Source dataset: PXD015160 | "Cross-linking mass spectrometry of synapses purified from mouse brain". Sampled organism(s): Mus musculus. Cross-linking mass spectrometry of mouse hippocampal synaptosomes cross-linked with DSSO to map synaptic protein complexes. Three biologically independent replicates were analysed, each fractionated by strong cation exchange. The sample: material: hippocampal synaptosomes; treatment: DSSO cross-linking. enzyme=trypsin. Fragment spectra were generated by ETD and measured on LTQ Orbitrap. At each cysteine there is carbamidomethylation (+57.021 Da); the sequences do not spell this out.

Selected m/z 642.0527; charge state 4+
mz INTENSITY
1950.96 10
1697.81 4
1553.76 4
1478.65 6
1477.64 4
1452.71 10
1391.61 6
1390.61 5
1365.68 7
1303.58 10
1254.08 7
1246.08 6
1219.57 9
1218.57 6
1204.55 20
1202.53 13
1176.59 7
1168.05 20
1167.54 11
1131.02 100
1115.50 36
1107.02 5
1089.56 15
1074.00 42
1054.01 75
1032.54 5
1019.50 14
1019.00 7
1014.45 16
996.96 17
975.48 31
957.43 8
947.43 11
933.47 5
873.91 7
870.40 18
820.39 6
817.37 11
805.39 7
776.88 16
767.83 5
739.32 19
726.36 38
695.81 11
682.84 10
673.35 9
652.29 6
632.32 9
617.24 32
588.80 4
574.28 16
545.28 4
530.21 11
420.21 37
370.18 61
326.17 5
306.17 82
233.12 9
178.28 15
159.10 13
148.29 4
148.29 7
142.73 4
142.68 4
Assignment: NTHCSRPSGTSTSSGVLM[Oxidation]VGPNFR
How sure: almost certain
Mods: oxidation on M18
Chemical formula: C104H169N35O37S2
Precursor error: -1.7 ppm
Bond coverage: 20 of 23
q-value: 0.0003
Observed mass: 2564.182 Da
Order taken from the database: N1-T2, R6-P7, G20-P21
Fragment ions: 159.10 z1; 233.12 c2; 306.17 z2; 370.18 c3; 420.21 z3; 530.21 c4; 545.28 z10²⁺; 574.28 z5; 588.80 z11²⁺; 617.24 c5; 632.32 z12²⁺; 652.29 c12²⁺; 673.35 z6; 682.84 z13²⁺; 695.81 c13²⁺; 726.36 z14²⁺; 739.32 c14²⁺; 767.83 c15²⁺; 776.88 z15²⁺; 805.39 z16²⁺; 817.37 c16²⁺; 820.39 z7; 870.40 c7; 873.91 c17²⁺; 933.47 z8; 947.43 c18²⁺; 957.43 c8; 975.48 z19²⁺; 996.96 c19²⁺; 1014.45 c9; 1019.00 z20²⁺; 1019.50 z20²⁺ M+1; 1032.54 z9; 1074.00 c21²⁺; 1089.56 z10; 1115.50 c10; 1131.02 c22²⁺; 1167.54 z22²⁺; 1168.05 z22²⁺ M+1; 1176.59 z11; 1202.53 c11; 1204.55 c23²⁺; 1303.58 c12; 1365.68 z13+H; 1390.61 c13; 1391.61 c13 M+1; 1452.71 z14+H; 1477.64 c14; 1478.65 c14 M+1; 1553.76 z15+H; 1697.81 z17+H; 1950.96 z19+H